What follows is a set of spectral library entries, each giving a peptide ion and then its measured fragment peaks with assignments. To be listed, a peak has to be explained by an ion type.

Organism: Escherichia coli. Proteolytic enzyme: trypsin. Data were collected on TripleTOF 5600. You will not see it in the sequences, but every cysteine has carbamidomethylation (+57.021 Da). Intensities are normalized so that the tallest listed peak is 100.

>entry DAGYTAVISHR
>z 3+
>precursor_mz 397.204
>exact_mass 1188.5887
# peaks
[86.094, 15] "immonium L/I"
[136.077, 17] "immonium Y"
[159.074, 31] "a2"
[187.072, 15] "b2"
[312.173, 13] "y2"
[322.140, 12] "GYT internal"
[392.233, 28] "y7++"
[399.204, 42] "y3"
[493.265, 13] "y9-H2O++"
[494.288, 8] "y4-H2O"
[502.267, 100] "y9++"
[512.296, 62] "y4"
[579.231, 16] "b6"
[593.357, 8] "y5-H2O"
[611.365, 58] "y5"
[682.399, 35] "y6"
[783.459, 23] "y7"
Estimated probability: 99%